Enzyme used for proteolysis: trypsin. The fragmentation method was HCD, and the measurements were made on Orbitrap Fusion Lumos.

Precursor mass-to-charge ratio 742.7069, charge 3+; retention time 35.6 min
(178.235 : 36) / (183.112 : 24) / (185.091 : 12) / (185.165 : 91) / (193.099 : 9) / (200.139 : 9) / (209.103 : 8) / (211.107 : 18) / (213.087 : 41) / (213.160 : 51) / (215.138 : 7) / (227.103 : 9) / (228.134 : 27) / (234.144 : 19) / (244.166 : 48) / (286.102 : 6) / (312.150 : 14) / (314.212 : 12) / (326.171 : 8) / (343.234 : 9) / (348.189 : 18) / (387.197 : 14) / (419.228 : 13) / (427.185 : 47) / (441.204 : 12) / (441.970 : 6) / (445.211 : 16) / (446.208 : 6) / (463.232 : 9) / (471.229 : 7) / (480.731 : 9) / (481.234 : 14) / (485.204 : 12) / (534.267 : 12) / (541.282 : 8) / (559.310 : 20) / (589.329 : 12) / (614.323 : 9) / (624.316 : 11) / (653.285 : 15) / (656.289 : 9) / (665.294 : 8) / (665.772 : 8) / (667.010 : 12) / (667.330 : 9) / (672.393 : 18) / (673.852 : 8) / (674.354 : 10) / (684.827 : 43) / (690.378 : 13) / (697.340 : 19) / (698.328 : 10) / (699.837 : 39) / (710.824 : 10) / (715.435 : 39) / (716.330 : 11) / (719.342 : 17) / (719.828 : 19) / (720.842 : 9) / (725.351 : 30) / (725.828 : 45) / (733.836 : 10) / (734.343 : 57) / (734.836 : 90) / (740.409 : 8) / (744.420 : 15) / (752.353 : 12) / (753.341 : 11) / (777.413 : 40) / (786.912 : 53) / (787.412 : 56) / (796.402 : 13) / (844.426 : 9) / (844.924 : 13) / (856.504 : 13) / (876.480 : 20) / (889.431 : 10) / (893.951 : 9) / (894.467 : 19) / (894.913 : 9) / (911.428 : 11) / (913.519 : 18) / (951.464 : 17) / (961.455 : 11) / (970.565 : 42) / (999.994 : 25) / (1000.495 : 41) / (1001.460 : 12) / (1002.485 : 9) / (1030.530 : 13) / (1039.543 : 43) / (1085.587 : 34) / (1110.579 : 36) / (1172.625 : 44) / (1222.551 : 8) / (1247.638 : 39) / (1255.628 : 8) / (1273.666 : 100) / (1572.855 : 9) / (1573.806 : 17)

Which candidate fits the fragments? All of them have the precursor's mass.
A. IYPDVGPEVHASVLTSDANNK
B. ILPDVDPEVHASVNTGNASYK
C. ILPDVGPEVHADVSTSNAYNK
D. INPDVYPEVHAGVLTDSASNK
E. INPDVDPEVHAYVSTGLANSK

The answer is E.

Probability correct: 99%
Annotation: 234.144 (y2); 348.189 (y3); 419.228 (y4); 589.329 (y6); 690.378 (y7); 777.413 (y8); 876.480 (y9); 1039.543 (y10); 1110.579 (y11); 1247.638 (y12); 624.316 (y12++); 673.852 (y13++); 786.912 (y15++); 844.426 (y16++); 893.951 (y17++); 951.464 (y18++); 999.994 (y19++); 228.134 (b2); 725.351 (b13++); 211.107 (b2-NH3); 734.343 (b7-NH3); 961.455 (b9-H2O); 200.139 (a2); 326.171 (int(PEV)); 427.185 (int(PDVD)); 463.232 (int(PEVH)); 534.267 (int(PEVHA)); 674.354 (y13++ isotope); 787.412 (y15++ isotope); 844.924 (y16++ isotope); 1000.495 (y19++ isotope)